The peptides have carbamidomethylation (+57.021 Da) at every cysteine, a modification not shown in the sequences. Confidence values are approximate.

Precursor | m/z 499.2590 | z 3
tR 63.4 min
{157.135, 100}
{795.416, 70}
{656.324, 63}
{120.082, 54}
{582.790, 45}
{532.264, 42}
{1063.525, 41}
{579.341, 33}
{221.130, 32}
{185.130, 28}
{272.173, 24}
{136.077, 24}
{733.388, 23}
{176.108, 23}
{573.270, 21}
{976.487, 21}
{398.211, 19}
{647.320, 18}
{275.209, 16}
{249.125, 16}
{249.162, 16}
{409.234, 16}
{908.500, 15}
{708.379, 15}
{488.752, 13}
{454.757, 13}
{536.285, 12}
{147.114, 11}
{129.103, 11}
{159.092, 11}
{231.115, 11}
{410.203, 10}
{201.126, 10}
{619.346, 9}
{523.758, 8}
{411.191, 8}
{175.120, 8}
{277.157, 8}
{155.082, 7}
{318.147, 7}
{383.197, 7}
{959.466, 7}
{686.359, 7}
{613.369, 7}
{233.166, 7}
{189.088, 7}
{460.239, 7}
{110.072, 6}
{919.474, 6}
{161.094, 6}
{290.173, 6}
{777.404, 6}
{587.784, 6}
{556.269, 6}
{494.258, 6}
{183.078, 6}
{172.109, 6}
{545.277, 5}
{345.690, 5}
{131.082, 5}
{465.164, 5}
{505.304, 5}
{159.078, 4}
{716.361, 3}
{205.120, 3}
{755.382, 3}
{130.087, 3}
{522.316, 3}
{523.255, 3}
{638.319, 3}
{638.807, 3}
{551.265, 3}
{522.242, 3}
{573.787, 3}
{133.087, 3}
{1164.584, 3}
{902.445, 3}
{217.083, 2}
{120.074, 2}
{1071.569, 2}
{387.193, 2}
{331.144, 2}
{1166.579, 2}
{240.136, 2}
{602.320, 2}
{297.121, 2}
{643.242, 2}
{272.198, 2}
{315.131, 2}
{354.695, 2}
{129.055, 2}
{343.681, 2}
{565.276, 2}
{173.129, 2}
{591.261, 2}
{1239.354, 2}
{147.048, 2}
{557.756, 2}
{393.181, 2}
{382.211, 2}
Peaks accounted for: 147.114 [y1 +K], 275.209 [y2 +K], 505.304 [y4 +TE], 619.346 [y5 +N], 733.388 [y6 +N], 919.474 [y7 +W], 460.239 [y7++], 976.487 [y8 +G], 488.752 [y8++], 1063.525 [y9 +S], 532.264 [y9++], 1164.584 [y10 +T], 582.790 [y10++], 656.324 [y11++ +F], 185.130 [b2 +AL], 129.103 [y1-H2O], 130.087 [y1-NH3], 602.320 [y5-NH3], 716.361 [y6-NH3], 902.445 [y7-NH3], 959.466 [y8-NH3], 523.255 [y9-H2O++], 523.758 [y9-NH3++], 573.787 [y10-H2O++], 647.320 [y11-H2O++], 157.135 [a2], 161.094 [int TS-CO], 189.088 [int TS], 221.130 [int FT-CO], 231.115 [int FT-H2O], 249.125 [int FT], 331.144 [int SGW], 393.181 [int FTSG], 120.082 [immonium F], 159.092 [immonium W]
Hits: {"ALFTSGWNNTEKK": "confident, 99%"}
PTMs: none; Elemental formula: C67H102N18O21; Theoretical neutral mass: 1494.7467 Da; Intensity explained: 55%; Cleavages seen: 10 of 12; From protein: Kelch-like protein 10 (KLHL10, Q6JEL2); Taxon: Homo sapiens; Neutral mass: 1494.755 Da; Stretches of unproven order: A1-L2, T10-E11

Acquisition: Taxonomy: Homo sapiens. Protease: trypsin. Fragmentation | HCD.